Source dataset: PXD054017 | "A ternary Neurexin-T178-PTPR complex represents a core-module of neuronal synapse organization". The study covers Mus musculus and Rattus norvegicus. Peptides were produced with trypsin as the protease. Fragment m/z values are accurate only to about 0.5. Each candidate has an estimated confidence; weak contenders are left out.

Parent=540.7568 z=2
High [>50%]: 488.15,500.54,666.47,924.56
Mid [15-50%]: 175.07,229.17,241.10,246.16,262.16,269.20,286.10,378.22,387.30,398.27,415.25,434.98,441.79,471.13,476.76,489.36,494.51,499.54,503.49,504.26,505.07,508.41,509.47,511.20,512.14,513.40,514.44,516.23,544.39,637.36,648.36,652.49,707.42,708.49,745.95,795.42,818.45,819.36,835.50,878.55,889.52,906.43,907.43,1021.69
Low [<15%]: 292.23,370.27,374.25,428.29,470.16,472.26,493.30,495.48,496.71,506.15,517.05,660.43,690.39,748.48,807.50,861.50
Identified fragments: 246.16 -> y2 +AR | 374.25 -> y3 +Q | 666.47 -> y5 +EY | 795.42 -> y6 +E | 924.56 -> y7 +E | 415.25 -> b3 +REE | 544.39 -> b4 +E | 707.42 -> b5 +Y | 835.50 -> b6 +Q | 906.43 -> b7 +A | 269.20 -> b2-NH3 | 398.27 -> b3-NH3 | 690.39 -> b5-NH3 | 818.45 -> b6-NH3 | 889.52 -> b7-NH3 | 387.30 -> a3 | 807.50 -> a6 | 819.36 -> b6-NH3 isotope | 907.43 -> b7 isotope
Best candidate: REEEYQAR
Estimated probability: 99%
PTMs: none
Cleavages seen: 7 of 7
Observed mass: 1079.499 Da
Residues whose order the peaks leave open: none